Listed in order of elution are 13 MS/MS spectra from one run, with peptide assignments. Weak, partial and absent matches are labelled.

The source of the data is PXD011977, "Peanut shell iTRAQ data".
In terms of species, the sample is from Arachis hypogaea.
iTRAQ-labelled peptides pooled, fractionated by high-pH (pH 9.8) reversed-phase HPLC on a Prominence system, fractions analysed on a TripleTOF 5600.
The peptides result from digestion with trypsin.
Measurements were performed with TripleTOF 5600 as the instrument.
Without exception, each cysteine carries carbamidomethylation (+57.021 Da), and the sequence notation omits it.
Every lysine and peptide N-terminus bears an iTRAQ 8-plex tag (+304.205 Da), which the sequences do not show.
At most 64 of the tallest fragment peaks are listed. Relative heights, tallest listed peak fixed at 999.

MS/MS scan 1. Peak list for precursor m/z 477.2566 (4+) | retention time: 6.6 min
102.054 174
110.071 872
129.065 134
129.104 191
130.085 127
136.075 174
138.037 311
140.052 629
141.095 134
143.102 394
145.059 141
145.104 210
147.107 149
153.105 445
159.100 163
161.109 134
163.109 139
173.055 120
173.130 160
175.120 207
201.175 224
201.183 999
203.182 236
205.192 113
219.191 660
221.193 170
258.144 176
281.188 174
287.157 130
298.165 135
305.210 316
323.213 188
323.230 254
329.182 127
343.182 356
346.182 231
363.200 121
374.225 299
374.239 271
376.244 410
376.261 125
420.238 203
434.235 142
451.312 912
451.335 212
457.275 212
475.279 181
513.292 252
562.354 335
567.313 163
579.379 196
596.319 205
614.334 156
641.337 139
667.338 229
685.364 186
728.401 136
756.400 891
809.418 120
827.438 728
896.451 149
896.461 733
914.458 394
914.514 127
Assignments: no ion series assigned
Peptide call: no confident match

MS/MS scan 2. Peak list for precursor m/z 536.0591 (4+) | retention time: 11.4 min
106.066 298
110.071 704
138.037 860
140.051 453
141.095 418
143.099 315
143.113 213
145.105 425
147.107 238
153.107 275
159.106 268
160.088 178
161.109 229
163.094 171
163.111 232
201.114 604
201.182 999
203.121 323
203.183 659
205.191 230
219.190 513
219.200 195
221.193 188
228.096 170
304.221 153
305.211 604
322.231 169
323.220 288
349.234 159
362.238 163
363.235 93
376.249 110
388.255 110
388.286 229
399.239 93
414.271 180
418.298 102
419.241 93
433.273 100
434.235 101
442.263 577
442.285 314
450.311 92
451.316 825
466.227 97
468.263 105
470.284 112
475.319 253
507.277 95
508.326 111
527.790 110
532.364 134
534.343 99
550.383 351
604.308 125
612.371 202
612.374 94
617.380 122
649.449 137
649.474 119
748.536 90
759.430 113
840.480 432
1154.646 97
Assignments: no ion series assigned
Peptide call: no peptide assigned

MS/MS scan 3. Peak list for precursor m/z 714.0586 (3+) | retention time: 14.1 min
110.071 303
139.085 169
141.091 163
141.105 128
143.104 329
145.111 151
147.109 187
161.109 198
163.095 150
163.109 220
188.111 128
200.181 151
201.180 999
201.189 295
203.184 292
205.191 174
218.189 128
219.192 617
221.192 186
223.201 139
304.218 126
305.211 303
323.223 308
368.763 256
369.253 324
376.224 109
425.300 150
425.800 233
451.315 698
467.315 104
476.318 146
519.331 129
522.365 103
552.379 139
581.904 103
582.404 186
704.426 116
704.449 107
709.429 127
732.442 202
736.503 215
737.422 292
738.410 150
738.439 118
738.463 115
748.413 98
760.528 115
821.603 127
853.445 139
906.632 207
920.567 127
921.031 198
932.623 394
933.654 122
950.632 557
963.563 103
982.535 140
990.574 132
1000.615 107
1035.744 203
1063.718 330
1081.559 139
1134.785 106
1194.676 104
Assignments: no ion series assigned
Peptide call: not identified

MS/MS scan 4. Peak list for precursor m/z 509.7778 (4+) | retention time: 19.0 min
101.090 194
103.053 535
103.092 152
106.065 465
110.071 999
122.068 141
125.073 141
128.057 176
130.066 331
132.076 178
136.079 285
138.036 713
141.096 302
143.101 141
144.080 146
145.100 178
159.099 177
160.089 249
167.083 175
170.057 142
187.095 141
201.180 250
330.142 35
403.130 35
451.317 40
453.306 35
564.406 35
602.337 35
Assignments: no ion series assigned
Peptide call: unassigned

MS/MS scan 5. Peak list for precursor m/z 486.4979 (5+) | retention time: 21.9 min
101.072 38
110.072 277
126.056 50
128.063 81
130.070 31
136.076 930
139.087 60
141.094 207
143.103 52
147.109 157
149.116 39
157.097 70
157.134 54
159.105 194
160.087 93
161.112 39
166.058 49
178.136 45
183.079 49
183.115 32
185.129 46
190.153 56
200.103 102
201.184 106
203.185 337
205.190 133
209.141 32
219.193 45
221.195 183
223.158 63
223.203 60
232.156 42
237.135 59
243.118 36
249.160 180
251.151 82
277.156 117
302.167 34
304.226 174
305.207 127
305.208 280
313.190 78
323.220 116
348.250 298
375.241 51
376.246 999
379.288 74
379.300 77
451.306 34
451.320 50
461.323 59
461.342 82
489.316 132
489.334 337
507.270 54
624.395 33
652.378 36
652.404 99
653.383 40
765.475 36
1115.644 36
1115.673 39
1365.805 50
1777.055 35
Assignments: no ion series assigned
Peptide call: no peptide assigned

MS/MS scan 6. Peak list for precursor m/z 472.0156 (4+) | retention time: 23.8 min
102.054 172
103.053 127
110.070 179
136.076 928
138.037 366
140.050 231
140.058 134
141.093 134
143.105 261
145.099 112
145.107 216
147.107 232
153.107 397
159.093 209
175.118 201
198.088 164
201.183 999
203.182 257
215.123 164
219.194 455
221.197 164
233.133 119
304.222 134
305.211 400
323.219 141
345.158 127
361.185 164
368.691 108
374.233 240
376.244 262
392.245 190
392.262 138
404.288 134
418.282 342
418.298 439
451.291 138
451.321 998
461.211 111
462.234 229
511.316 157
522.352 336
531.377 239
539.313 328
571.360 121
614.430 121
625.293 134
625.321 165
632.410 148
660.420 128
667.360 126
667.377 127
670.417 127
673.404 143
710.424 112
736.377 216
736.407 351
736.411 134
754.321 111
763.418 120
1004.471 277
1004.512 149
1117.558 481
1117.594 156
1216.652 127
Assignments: no ion series assigned
Peptide call: no confident match

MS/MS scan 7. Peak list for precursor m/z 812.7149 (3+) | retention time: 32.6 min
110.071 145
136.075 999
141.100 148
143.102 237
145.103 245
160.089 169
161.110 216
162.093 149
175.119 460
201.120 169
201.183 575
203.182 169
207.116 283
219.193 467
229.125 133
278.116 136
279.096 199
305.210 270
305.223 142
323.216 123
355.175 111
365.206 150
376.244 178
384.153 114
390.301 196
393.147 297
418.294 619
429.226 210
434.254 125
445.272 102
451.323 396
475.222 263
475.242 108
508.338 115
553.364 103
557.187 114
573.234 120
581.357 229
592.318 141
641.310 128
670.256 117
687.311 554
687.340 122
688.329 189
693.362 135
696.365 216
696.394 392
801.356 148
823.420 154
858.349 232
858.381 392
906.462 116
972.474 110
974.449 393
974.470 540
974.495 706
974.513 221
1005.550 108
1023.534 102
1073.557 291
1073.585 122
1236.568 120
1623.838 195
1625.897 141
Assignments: 136.08 imm. Y, 451.32 y1, 581.36 y2-17, 858.38 b4, 974.50 y5, 1073.56 y6
Peptide call: MCFDLNDYVDTCFK
Probability correct: 40%

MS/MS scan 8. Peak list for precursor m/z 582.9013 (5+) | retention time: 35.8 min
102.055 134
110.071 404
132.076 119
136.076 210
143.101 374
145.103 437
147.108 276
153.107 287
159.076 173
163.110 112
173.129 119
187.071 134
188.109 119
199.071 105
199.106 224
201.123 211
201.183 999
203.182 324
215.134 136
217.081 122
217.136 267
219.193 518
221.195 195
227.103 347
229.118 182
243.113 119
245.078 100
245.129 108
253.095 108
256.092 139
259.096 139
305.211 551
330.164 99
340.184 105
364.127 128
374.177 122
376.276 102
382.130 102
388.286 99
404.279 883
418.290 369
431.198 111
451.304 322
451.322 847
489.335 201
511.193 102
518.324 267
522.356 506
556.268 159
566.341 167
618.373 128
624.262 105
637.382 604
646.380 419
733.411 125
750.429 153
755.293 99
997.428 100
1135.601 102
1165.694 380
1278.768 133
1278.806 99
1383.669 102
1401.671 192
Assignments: no ion series assigned
Peptide call: unknown

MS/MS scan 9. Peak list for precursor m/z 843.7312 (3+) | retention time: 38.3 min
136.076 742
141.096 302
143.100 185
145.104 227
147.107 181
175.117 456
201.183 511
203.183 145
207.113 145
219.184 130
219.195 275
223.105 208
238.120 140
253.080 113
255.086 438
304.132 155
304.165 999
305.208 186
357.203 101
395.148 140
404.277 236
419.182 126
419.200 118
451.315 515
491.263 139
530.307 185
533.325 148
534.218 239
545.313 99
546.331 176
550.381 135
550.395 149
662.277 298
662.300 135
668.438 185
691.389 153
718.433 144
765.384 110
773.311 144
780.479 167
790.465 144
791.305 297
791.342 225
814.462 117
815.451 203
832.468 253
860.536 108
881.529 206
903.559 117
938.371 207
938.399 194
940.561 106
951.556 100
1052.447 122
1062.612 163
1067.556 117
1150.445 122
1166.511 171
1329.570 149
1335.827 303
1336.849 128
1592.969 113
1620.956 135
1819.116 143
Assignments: no ion series assigned
Peptide call: no confident match
Seems to contain ions of: VETGVLKPGMVVTFGPTGLTTEVK (4+, m/z 843.99): 451.32 y1, 533.33 b2, 691.39 b4, 780.48 y4, 790.47 b5, 881.53 y5, 1620.96 b10

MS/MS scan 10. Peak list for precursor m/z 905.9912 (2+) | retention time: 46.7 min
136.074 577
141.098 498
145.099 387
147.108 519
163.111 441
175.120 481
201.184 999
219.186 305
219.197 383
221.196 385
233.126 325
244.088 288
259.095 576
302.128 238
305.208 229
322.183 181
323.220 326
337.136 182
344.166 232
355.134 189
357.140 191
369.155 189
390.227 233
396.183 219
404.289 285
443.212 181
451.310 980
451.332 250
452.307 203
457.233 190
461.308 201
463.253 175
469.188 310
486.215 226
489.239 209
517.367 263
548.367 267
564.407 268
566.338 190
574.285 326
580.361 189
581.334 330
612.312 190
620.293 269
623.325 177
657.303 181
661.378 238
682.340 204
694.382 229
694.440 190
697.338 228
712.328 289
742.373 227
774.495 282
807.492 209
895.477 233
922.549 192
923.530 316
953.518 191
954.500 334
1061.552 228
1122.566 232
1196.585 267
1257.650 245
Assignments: no ion series assigned
Peptide call: no confident match

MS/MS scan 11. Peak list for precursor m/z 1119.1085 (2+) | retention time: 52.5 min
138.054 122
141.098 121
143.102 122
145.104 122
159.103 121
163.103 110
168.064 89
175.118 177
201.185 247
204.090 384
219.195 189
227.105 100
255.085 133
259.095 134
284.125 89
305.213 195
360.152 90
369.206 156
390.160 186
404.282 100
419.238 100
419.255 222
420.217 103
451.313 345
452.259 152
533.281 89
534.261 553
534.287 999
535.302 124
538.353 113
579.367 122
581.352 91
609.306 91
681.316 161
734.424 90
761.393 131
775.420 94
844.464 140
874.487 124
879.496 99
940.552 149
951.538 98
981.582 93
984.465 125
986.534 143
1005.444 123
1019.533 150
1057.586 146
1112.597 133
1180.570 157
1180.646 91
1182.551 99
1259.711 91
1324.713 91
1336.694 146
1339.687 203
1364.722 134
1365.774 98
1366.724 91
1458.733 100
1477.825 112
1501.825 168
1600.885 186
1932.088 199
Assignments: 175.12 y1, 305.21 tag ion, 419.26 b1, 534.29 b2, 986.53 b6, 1057.59 b7, 1364.72 y12, 1477.83 y13
Peptide call: NDPEILAMTNLIAAYQR
Probability correct: 70%

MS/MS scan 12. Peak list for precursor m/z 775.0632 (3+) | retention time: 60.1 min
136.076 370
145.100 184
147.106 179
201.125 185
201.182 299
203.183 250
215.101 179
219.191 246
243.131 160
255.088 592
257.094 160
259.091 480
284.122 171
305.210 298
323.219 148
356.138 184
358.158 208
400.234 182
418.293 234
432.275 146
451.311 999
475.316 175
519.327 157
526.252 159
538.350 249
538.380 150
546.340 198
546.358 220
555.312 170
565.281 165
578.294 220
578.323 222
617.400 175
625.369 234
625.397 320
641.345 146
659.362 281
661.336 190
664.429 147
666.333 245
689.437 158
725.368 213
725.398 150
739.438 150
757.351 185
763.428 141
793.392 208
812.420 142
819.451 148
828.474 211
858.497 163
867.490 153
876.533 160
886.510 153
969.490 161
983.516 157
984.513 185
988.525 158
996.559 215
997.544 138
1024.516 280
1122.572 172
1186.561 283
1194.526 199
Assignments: no ion series assigned
Peptide call: unknown

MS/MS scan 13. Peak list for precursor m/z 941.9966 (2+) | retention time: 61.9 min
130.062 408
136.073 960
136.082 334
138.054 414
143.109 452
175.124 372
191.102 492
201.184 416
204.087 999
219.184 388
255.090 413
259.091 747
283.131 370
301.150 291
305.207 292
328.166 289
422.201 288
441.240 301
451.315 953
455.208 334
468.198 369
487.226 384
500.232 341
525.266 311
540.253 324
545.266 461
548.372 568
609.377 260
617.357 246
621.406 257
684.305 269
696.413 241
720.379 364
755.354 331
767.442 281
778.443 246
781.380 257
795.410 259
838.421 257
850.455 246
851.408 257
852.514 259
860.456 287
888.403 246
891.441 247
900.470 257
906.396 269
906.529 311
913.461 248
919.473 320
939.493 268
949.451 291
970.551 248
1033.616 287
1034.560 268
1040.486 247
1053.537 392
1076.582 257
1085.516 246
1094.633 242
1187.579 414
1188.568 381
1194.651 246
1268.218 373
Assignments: no ion series assigned
Peptide call: none found